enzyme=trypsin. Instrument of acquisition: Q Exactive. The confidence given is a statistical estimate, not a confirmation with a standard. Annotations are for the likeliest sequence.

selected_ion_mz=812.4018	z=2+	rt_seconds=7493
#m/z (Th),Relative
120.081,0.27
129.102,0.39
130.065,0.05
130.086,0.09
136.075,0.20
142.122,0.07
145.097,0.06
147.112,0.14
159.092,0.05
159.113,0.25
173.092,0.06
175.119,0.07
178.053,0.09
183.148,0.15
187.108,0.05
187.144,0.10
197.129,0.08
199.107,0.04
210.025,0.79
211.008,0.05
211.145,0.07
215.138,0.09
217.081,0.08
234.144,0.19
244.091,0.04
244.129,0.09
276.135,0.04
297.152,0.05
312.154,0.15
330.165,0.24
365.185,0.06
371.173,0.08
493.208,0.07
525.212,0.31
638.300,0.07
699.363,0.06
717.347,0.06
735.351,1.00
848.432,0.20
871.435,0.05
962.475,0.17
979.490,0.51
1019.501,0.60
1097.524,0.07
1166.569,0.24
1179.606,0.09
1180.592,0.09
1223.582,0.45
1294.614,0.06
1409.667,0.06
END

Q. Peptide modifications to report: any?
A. Yes, namely carbamidomethylation on C12.

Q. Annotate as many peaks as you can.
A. y1 (147.112), y2 (234.144), y3 (365.185), y4 (525.212), y5 (638.300), y6 (735.351), y7 (848.432), y8 (962.475), y9 (1019.501), y10 (1166.569), y11 (1223.582), y12 (1294.614), y13 (1409.667), b2 (215.138), b3 (330.165), y1-H2O (129.102), y1-NH3 (130.086), y6-H2O (717.347), b2-H2O (197.129), b3-H2O (312.154), b9-H2O (871.435), a2 (187.144), int(LP-CO) (183.148), int(LP) (211.145), int(TD) (217.081), int(DAG) (244.091), int(AGF) (276.135), int(PIC[Carbamidomethyl]) (371.173), Imm-F (120.081)

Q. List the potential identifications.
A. LTDAGFGNLPIC[Carbamidomethyl]MSK
Reliability: fairly confident
Likely interfering peptide: TAAAESLPYLLDC[Carbamidomethyl]AK, 2+, precursor 811.91. Ions: b2 (173.092), b3 (244.129), y4 (493.208), y8 (979.490), y10 (1179.606)